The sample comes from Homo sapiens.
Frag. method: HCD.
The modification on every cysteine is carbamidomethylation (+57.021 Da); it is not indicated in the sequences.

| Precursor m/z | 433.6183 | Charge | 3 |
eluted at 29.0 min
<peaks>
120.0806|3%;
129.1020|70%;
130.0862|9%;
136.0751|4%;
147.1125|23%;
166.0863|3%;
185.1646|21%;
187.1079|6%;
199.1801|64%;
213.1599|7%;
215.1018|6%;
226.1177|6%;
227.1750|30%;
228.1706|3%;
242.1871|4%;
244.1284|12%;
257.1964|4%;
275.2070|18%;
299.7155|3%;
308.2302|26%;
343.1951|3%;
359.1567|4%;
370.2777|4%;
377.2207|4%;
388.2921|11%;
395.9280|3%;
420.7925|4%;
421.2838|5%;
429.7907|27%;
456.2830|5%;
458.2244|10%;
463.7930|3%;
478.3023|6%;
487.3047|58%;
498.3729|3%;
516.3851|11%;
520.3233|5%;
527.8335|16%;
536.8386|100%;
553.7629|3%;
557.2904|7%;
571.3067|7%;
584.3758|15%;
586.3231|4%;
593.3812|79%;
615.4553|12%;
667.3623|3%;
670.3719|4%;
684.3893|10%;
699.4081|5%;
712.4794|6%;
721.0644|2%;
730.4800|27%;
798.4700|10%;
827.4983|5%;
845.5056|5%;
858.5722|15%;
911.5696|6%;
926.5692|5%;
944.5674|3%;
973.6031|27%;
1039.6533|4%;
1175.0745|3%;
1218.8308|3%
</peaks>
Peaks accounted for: y9^2 (536.8386) | y10^2 (593.3812) | y1-H2O (129.1020) | a2 (199.1801) | y8^2 (487.3047) | b2 (227.1750) | y7^2 (429.7907) | y6 (730.4800) | y8 (973.6031) | y5^2 (308.2302) | y1 (147.1125) | internal-LV-CO (185.1646) | y2 (275.2070) | y9-H2O^2 (527.8335) | y10-H2O^2 (584.3758) | y7 (858.5722) | y5 (615.4553) | internal-DK (244.1284) | y4 (516.3851) | y3 (388.2921) | b6 (684.3893) | internal-VDKD (458.2244) | y1-NH3 (130.0862) | internal-LV (213.1599) | y8-H2O^2 (478.3023) | internal-VD (215.1018) | internal-VD-CO (187.1079) | b8^2 (456.2830) | internal-DKD (359.1567) | y3-H2O (370.2777) | internal-KI (242.1871) | y2-H2O (257.1964) | internal-VDK (343.1951) | y4-H2O (498.3729) | internal-VK (228.1706) | y5-NH3^2 (299.7155) | b6-NH3 (667.3623)
Best candidate: ILVDKDVKIKK
How sure: very strong
Alternatives: nothing close
PTMs: none
Chemical formula: C60H111N15O16
Monoisotopic mass: 1297.8333 Da
Intensity explained: 86%
Bonds covered: 10 of 10
Protein's organism: Homo sapiens
Precursor neutral mass: 1297.833 Da
Residues whose order the peaks leave open: none